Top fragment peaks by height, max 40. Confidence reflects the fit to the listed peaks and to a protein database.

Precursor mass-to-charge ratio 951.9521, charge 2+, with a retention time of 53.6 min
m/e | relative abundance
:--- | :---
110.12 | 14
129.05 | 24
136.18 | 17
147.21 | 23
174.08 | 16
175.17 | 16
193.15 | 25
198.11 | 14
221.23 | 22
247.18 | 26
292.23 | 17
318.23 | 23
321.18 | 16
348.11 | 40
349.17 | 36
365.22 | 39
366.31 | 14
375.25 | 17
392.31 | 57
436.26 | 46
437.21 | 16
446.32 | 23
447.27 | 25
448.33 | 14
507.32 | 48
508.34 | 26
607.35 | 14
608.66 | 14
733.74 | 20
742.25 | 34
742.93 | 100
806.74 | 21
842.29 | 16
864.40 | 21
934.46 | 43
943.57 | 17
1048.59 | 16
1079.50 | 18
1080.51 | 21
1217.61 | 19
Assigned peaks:
  392.31 a5
  507.32 y4
  436.26 y3
  365.22 y2
  742.25 y13^2
  193.15 a2
  129.05 y1-18
  147.21 y1
  221.23 b2
  806.74 y15^2
  1079.50 y9
  136.18 imm(Y)
  292.23 b3
  321.18 a4
  437.21 y3 iso1
  842.29 y16^2
  110.12 imm(H)
  366.31 y2 iso1
Putative peptide: GYAGAPGLHSDEQIAAW[Dioxidation]K
ID confidence: about even
Other possibilities: GYAGAPGLHSDEQLAAW[Dioxidation]K (about even)
Leucine and isoleucine cannot be told apart here.
Precursor neutral mass: 1901.890 Da

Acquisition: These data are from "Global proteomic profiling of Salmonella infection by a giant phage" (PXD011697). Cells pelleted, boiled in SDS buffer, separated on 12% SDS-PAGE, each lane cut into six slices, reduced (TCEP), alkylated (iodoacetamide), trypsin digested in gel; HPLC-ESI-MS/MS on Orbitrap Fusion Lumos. Conditions of this sample: organism: Salmonella enterica serovar Typhimurium; material: cells; medium: M9CA medium with glucose. The digesting enzyme was trypsin. Mass spectrometer used: Orbitrap Fusion Lumos. Fragment tolerance: 0.5 m/z.